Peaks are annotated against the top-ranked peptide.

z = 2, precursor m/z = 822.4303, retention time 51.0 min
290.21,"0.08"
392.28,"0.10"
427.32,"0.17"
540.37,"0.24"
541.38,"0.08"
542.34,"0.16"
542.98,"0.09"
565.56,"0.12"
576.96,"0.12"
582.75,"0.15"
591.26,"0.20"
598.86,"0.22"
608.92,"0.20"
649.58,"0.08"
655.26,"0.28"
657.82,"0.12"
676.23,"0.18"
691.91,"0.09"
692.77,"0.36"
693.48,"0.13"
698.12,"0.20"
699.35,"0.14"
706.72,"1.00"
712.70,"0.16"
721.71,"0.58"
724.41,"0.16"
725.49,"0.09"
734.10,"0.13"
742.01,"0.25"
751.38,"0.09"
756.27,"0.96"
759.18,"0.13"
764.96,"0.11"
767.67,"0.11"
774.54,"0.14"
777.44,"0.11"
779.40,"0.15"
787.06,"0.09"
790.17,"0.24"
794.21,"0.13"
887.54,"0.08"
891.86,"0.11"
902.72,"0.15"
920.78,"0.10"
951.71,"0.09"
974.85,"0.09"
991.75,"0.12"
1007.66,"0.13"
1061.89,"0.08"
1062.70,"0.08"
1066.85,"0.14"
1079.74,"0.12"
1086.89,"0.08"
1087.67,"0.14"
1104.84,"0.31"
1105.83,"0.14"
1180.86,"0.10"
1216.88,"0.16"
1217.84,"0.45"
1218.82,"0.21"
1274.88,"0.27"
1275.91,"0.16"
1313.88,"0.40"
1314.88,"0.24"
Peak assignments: y4 (427.32), y5 +I (540.37), y7 +AI (724.41), y9 +NL (951.71), y10 +Q (1079.74), y11 +H (1216.88), y12 +P (1313.88), y13²⁺ +K (721.71), b5 (565.56), b6 +Q (693.48), b9 +NLA (991.75), b10 +I (1104.84), b11 +I (1217.84), b12 +G (1274.88), b13²⁺ +H (706.72), b14²⁺ +V (756.27), b10-H2O (1086.89), b10-NH3 (1087.67), y5 13C (541.38), y7 13C (725.49), b10 13C (1105.83), b11 13C (1218.82), b12 13C (1275.91), y12 13C (1314.88)
Proposed sequence: SDKPHQNLAIIGHVD
Estimated confidence: 0.99
Lower-ranked matches: none in contention
PTMs: none
Chemical formula: C71H114N22O23
Calculated monoisotopic mass: 1642.8427 Da
Matched intensity: 53%
Measured neutral mass: 1642.846 Da
Cleavage: one end was not made by the enzyme

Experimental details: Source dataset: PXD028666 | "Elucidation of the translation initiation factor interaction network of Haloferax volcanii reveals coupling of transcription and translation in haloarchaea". Origin (species): Haloferax volcanii. Sample conditions: material: cytoplasmic extract, nickel affinity eluate; extract: His6-tag co-affinity isolation, tryptic digest. The protease used was trypsin. The mass spectrometer used was LTQ Orbitrap Velos, with CID as the fragmentation method. MS2 resolution: low (0.5 m/z tolerance).